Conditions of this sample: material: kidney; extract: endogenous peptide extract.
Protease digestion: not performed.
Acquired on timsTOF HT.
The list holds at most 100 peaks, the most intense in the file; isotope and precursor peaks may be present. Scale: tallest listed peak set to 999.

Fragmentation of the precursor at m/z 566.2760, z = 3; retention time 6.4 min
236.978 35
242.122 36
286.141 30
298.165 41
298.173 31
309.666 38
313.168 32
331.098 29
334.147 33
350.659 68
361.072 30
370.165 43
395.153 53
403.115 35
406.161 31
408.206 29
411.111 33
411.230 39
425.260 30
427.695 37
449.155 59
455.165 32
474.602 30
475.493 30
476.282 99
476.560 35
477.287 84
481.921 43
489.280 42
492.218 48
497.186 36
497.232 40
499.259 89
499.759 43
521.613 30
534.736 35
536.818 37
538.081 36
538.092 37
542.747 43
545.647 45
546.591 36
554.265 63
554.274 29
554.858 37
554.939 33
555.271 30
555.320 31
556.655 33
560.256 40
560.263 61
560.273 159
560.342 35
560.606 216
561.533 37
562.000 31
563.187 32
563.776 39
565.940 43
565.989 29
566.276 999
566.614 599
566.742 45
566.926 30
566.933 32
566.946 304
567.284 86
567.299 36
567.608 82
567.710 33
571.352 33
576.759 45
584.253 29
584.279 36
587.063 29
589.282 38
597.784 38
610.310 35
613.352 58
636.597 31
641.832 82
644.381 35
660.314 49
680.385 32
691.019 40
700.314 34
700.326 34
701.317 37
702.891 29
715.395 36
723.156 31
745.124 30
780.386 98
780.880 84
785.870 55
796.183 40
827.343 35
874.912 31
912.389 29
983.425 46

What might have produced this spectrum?
- RHNYEGPETHTSLR, probability 99%

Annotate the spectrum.
566.28 (prec+++), 566.61 (prec+++ isotope), 560.61 (prec-NH3+++), 560.27 (prec-H2O+++), 476.28 (y4), 499.26 (y9++), 350.66 (b5++), 613.35 (y5), 492.22 (b8++), 983.43 (b8), 499.76 (y9++ isotope), 542.75 (b9++), 370.17 (b6-H2O++), 563.78 (y10++), 427.70 (b7++), 700.31 (b5), 298.17 (y5-H2O++), 286.14 (b4++), 408.21 (b3)

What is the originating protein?
H-2 class II histocompatibility antigen, A beta chain (H2-Ab1, P14483), residues 107 to 120; the same sequence is also encoded elsewhere (other genes: 6).